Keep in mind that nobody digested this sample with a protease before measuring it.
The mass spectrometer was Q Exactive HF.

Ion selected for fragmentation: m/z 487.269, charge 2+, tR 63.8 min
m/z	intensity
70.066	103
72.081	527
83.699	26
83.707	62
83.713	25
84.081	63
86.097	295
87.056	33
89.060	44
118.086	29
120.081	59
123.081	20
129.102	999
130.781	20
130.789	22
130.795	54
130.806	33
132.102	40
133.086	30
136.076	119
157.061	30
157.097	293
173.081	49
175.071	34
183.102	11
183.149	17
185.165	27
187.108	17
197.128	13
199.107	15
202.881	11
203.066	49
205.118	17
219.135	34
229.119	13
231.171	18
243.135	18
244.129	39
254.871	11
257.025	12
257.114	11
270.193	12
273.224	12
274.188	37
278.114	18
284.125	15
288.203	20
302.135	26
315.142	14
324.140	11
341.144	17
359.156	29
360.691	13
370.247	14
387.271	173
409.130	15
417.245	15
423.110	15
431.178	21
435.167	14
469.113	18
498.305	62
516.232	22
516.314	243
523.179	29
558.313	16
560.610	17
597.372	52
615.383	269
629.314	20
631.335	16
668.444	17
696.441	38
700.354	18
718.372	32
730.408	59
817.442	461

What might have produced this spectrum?
GVSDVELRV
Probability correct: 99%
Also possible: -

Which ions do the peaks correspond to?
129.102 a2, 72.081 immonium V, 817.442 y7, 86.097 immonium L/I, 157.097 b2, 615.383 y5, 516.314 y4, 387.271 y3, 498.305 y4-H2O, 730.408 y6, 597.372 y5-H2O, 203.066 int. SD, 244.129 b3, 274.188 y2, 175.071 int. SD-CO, 118.086 y1, 359.156 b4, 302.135 int. VSD, 431.178 int. SDVE, 243.135 int. EL, 700.354 b7, 187.108 int. VS, 341.144 b4-H2O, 284.125 int. VSD-H2O, 370.247 y3-NH3, 229.119 int. VE, 270.193 int. LR

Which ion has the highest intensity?
That peak, m/z 129.102, is a2: the first 2 residues (GV), charge 1+, minus CO.

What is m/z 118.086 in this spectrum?
Assignment for m/z 118.086: y1, i.e. the last residue (V), charge 1+.

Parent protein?
Sorting nexin-27 (SNX27, Q96L92), residues 271 to 279.

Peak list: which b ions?
b2, b3, b4 and b7.